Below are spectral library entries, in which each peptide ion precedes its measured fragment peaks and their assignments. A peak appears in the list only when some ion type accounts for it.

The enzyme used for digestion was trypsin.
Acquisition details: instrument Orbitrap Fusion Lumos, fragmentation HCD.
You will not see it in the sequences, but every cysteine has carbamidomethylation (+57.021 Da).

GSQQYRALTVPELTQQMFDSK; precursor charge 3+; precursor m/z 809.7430
120.081   142 = imm(F)
129.103   190 = y1-H2O
130.086   114 = y1-NH3
136.076   210 = imm(Y)
147.113   164 = y1
173.129   80 = int. TV-CO
199.108   286 = int. PE-CO
201.124   74 = int. TV
227.103   682 = int. PE
234.145   331 = y2
340.187   195 = int. PEL
349.172   186 = y3
358.173   73 = int. TQQ
441.235   70 = int. PELT
494.255   70 = b9-H2O++
496.241   241 = y4
627.282   260 = y5
662.317   272 = y11++
697.354   109 = int. PELTQQ
720.347   119 = b6
737.333   71 = y6-H2O
738.318   85 = y6-NH3
755.343   204 = y6
791.381   108 = b7
866.376   147 = y7-NH3
883.403   182 = y7
904.466   141 = b8
984.446   438 = y8
987.505   426 = b9-H2O
1005.517   470 = b9
1076.588   885 = a10
1097.530   384 = y9
1104.581   1000 = b10
1226.575   197 = y10
1305.620   84 = y11-H2O
1306.606   78 = y11-NH3
1323.626   679 = y11
1330.678   116 = b12
Posterior probability: 0.99

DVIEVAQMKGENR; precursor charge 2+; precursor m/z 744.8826
175.119   202 = y1
187.108   626 = a2
215.103   553 = b2
289.163   219 = y2
328.187   346 = b3
457.230   396 = b4
475.227   300 = y4
603.323   260 = y5
734.364   320 = y6
862.422   419 = y7
933.460   1000 = y8
1032.528   587 = y9
1161.572   518 = y10
Posterior probability: 0.99